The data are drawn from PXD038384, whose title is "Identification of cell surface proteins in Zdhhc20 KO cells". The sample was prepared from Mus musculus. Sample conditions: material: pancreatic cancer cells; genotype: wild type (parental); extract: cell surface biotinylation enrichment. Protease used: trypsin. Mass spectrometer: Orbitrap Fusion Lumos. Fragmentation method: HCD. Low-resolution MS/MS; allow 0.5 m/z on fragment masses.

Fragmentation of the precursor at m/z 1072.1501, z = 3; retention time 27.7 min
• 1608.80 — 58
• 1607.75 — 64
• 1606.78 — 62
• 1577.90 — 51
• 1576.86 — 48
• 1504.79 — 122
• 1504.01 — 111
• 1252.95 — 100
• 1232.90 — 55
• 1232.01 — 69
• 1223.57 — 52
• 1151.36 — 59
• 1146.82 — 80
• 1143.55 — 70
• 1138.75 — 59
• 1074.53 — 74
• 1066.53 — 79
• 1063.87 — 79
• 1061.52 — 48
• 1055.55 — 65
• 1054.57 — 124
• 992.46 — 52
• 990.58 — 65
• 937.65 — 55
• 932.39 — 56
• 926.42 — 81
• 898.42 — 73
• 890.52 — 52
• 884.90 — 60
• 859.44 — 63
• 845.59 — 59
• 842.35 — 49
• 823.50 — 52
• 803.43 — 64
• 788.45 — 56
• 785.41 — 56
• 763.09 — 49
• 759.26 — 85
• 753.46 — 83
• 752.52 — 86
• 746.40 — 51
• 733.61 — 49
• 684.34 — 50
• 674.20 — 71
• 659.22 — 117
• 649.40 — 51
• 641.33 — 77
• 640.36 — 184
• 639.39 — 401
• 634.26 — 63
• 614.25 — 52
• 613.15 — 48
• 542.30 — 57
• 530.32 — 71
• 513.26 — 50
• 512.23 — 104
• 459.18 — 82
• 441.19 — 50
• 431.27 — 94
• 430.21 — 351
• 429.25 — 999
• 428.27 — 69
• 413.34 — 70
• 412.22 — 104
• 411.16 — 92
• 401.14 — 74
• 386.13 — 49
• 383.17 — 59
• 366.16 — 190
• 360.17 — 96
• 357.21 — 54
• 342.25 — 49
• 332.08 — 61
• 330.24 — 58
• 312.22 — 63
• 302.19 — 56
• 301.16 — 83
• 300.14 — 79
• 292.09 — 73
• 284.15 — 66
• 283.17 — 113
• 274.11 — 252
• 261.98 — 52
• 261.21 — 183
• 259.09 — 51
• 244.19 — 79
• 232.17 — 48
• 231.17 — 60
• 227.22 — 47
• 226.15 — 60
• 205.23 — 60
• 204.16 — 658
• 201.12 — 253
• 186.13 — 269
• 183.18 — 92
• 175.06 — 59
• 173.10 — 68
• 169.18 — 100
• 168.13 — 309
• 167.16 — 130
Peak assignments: 261.21 -> y2 +NK, 429.25 -> y4 +PA, 542.30 -> y5 +I, 639.39 -> y6 +P, 752.52 -> y7 +L, 823.50 -> y8 +A, 937.65 -> y9 +N, 1066.53 -> y10 +E, 763.09 -> y14^2+, 884.90 -> y16^2+ +DE, 201.12 -> b2 +AE, 300.14 -> b3 +V, 401.14 -> b4 +T, 530.32 -> b5 +E, 659.22 -> b6 +E, 845.59 -> b15^2+, 1074.53 -> b19^2+, 411.16 -> y4-H2O, 183.18 -> b2-H2O, 283.17 -> b3-NH3, 383.17 -> b4-H2O, 512.23 -> b5-H2O, 173.10 -> a2, 859.44 -> a8, 412.22 -> y4-NH3 or y8^2+, 430.21 -> y4 isotope, 640.36 -> y6 isotope
Proposed sequence: AEVTEEVEDGKEEDEEEEAENALPIPANK as its M+1 isotope
Confidence: 0.50
Lower-ranked matches: AEVTEEVEDGKEEDEEEEAEN(+0.98)ALPIPANK, 0.10
The 1 Da shift has two readings: isotope or deamidation.
Precursor neutral mass: 3213.428 Da (M+1 peak)